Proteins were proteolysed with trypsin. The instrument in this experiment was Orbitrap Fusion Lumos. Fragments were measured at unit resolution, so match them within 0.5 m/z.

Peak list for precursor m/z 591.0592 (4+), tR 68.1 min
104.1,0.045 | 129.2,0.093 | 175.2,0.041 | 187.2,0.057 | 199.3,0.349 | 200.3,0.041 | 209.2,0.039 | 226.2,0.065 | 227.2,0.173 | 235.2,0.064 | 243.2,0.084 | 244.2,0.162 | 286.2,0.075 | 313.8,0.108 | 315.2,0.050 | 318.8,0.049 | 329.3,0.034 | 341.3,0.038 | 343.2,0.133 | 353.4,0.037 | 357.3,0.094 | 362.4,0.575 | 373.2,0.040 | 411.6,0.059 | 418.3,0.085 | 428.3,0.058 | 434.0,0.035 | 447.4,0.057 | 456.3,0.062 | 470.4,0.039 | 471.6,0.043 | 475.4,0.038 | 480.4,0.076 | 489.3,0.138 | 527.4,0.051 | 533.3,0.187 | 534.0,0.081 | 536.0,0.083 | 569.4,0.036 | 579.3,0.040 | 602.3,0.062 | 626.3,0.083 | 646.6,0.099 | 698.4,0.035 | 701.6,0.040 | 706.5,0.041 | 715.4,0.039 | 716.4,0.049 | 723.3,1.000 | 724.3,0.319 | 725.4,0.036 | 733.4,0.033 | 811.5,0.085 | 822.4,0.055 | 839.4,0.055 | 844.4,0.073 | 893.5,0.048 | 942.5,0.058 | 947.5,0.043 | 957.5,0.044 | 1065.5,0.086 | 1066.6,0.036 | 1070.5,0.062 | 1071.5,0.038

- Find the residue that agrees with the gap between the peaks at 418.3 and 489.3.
  Peak-to-peak difference 71.0; matches alanine (A), residue mass 71.0.

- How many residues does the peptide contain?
  It contains 22 residues.

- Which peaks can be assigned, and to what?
  m/z 175.2: y1 +R
m/z 418.3: y4 +GGE
m/z 489.3: y5 +A
m/z 626.3: y6 +H
m/z 313.8: y6++
m/z 723.3: y7 +P
m/z 362.4: y7++
m/z 822.4: y8 +V
m/z 893.5: y9 +A
m/z 1065.5: y11 +GD
m/z 533.3: y11++
m/z 646.6: y13++ +LL
m/z 227.2: b2 +IL
m/z 341.3: b3 +N
m/z 235.2: b4++ +K
m/z 811.5: b7 +PMN
m/z 942.5: b8 +M
m/z 1070.5: b9 +Q
m/z 536.0: b9++
m/z 286.2: y2-H2O
m/z 343.2: y3-H2O
m/z 209.2: b2-H2O
m/z 199.3: a2
m/z 104.1: M immonium
m/z 724.3: y7 isotope
m/z 1066.6: y11 isotope
m/z 1071.5: b9 isotope

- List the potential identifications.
  ILNKPMNMQLLGDAVPHAGGER (high)

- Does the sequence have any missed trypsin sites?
  Zero.